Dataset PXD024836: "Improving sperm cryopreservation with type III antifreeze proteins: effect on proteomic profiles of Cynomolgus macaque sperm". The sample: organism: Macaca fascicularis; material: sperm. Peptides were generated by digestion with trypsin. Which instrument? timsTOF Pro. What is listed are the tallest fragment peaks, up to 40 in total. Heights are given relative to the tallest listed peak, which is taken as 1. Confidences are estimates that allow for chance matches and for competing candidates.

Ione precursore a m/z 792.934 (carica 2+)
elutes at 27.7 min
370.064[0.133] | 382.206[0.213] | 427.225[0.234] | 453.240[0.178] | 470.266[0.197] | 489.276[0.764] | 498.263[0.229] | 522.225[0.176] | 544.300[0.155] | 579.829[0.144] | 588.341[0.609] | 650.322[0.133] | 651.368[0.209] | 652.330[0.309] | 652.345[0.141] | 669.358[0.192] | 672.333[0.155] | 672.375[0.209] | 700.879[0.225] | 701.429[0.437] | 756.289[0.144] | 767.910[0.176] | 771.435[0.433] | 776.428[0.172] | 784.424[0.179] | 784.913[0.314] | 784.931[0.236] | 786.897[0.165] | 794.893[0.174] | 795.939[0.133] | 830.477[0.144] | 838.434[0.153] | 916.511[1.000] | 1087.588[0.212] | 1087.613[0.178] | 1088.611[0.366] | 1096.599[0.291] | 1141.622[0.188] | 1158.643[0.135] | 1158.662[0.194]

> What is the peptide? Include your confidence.
* AIGNAAK(carb)SQIVTNVR, probability 0.90

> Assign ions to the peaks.
427.23	b5
470.27	a6
489.28	y4
498.26	b6
544.30	y9++
579.83	y10++
588.34	y5
652.35	b7-NH3
669.36	b7
672.38	y12++
700.88	y13++
701.43	y6
784.42	parent-NH3++
784.93	parent-NH3++ 13C
916.51	y8
1087.61	y9
1096.60	b11
1141.62	y10-NH3
1158.66	y10

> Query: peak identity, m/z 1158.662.
The ion y10 gives the peak at m/z 1158.662; it corresponds to the last 10 residues (AKSQIVTNVR), charge 1+.

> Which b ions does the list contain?
b5, b6, b7 and b11.

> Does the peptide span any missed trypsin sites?
None.

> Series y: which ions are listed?
y4, y5, y6, y8, y9, y10, y12 and y13.